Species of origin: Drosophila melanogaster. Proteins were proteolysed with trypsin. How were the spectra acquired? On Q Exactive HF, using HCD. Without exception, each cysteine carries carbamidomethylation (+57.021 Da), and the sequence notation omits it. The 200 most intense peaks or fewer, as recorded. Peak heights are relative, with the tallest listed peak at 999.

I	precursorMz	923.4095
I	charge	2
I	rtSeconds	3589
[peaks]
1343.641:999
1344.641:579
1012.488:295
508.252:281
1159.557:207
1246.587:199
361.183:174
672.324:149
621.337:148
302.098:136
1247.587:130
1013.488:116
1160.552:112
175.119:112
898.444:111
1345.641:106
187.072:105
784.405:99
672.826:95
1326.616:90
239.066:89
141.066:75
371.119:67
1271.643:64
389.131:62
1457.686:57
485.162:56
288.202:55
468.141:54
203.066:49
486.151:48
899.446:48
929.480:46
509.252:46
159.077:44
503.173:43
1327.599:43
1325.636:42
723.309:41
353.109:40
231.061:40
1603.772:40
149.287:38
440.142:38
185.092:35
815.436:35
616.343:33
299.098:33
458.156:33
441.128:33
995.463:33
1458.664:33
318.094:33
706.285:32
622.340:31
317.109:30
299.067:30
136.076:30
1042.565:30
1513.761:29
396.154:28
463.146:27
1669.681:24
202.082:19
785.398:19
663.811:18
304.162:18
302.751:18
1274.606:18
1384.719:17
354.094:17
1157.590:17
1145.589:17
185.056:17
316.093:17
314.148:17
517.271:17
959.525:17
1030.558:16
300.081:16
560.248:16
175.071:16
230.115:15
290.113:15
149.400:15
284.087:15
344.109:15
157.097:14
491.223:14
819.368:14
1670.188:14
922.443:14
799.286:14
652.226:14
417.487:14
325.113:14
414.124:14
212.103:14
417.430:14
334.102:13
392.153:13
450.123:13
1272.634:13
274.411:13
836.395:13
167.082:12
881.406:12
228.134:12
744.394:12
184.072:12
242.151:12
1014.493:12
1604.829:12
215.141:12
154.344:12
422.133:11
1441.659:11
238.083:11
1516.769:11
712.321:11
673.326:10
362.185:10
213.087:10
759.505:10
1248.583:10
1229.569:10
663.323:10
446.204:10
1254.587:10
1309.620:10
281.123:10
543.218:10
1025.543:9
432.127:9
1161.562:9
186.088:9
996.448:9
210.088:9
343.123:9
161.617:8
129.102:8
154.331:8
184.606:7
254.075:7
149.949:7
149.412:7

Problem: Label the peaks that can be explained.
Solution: 175.119 [y1], 304.162 [y2], 361.183 [y3], 508.252 [y4], 621.337 [y5], 784.405 [y6], 898.444 [y7], 1012.488 [y8], 1159.557 [y9], 1246.587 [y10], 1343.641 [y11], 672.324 [y11²⁺], 1457.686 [y12], 187.072 [b2], 302.098 [b3], 389.131 [b4], 503.173 [b5], 491.223 [y4-NH3], 995.463 [y8-NH3], 1229.569 [y10-NH3], 1325.636 [y11-H2O], 1326.616 [y11-NH3], 663.323 [y11-H2O²⁺], 663.811 [y11-NH3²⁺], 284.087 [b3-H2O], 371.119 [b4-H2O], 485.162 [b5-H2O], 486.151 [b5-NH3], 159.077 [a2], 157.097 [internal PS-CO], 167.082 [internal PS-H2O], 175.071 [internal DS-CO], 184.072 [internal SN-H2O], 185.056 [internal DS-H2O], 185.092 [internal PS], 202.082 [internal SN], 203.066 [internal DS], 212.103 [internal NP], 231.061 [internal DD], 299.098 [internal DSN-H2O], 300.081 [internal DDS-H2O], 317.109 [internal DSN], 318.094 [internal DDS], 446.204 [internal NPSF], 560.248 [internal PSFNN], 723.309 [internal PSFNNY], 136.076 [immonium Y], 362.185 [y3 isotope], 509.252 [y4 isotope], 622.340 [y5 isotope], 672.826 [y11²⁺ isotope], 673.326 [y11²⁺ 2nd isotope], 899.446 [y7 isotope], 1013.488 [y8 isotope], 1014.493 [y8 2nd isotope], 1160.552 [y9 isotope], 1161.562 [y9 2nd isotope], 1247.587 [y10 isotope], 1248.583 [y10 2nd isotope], 1344.641 [y11 isotope], 1345.641 [y11 2nd isotope]

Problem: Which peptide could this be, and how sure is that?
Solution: ADDSNPSFNNYIFGER
Chance of being right: 99%